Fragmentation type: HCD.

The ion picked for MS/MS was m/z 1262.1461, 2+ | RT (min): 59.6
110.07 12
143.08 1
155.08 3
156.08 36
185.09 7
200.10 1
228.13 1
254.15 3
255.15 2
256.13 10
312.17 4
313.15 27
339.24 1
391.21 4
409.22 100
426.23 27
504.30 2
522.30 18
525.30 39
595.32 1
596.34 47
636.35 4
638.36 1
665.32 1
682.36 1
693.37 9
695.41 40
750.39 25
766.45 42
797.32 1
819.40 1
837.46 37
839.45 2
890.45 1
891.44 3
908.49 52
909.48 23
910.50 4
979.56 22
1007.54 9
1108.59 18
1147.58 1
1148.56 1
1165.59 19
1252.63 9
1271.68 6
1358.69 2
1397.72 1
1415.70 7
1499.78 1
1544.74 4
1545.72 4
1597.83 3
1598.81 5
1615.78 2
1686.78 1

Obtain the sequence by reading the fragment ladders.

Precursor at m/z 1262.1461 and 2+, hence neutral mass 2522.278 Da.

For the y series, read from the C-terminus and start from water plus a proton (19.018):
y1 156.08: +137.06 = H
y2 255.15: +99.07 = V
y3 312.17: +57.02 = G
y4 409.22: +97.05 = P
y5 522.30: +113.08 = L/I
y6 636.35: +114.05 = N
y7 693.37: +57.02 = G
y8 750.39: +57.02 = G
y 1007.54: +257.15 = a gap (could be E + K, or R + T, in either order)
y 1165.59: +158.05 = a gap (could be A + S, or G + T, in either order)
y 1252.63: +87.04 = S
y 1544.74: +292.11 = a gap (could be E + Y, in either order)
y 1615.78: +71.04 = A
MH+ - last y ion: 907.50 = residues not identified by this step

b series, N-terminal residue first, counted from a proton (1.007):
b2 185.09: +184.08 = a gap (could be P + S, in either order)
b3 256.13: +71.04 = A
b4 313.15: +57.02 = G
b5 426.23: +113.08 = L/I
b6 525.30: +99.07 = V
b7 596.34: +71.04 = A
b8 695.41: +99.07 = V
b9 766.45: +71.04 = A
b 979.56: +213.11 = a gap (could be G + R, or N + V, in either order)
b 1358.69: +379.13 = residues not identified by this step

b 766.45 plus y 1615.78 differs from the neutral mass plus two protons by 142.06 = possibly A + A

That gives [184.08]AGLVAVA[142.06]A[292.11]S[158.05][257.15]GGNLPGVH; these steps do not settle the rest. Read L as L or I.

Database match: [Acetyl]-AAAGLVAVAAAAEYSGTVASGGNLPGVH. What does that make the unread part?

The gap of 184.08 is [Acetyl]-AA, calculated 184.085.
The gap of 142.06 is AA, calculated 142.074.
The gap of 292.11 is EY, calculated 292.106.
The gap of 158.05 is GT, calculated 158.069.
The gap of 257.15 is VAS, calculated 257.138.
Total: 2522.277 Da calculated, 2522.278 Da from the precursor.

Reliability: confident
Peak labels:
* 110.07 = immonium H
* 143.08 = internal AA
* 155.08 = internal PG
* 156.08 = y1+
* 185.09 = b2+
* 200.10 = internal AAG
* 228.13 = a3+
* 254.15 = internal PGV
* 255.15 = y2+
* 256.13 = b3+
* 312.17 = y3+
* 313.15 = b4+
* 391.21 = y4-H2O+
* 409.22 = y4+
* 426.23 = b5+
* 522.30 = y5+
* 525.30 = b6+
* 596.34 = b7+
* 636.35 = y6+
* 693.37 = y7+
* 695.41 = b8+
* 750.39 = y8+
* 766.45 = b9+
* 890.45 = y10-H2O+
* 891.44 = y10-NH3+
* 979.56 = b12+
* 1007.54 = y11+
* 1147.58 = y13-H2O+
* 1165.59 = y13+
* 1252.63 = y14+
* 1358.69 = b15+
* 1397.72 = b16-H2O+
* 1544.74 = y16+
* 1597.83 = b18-H2O+
* 1615.78 = y17+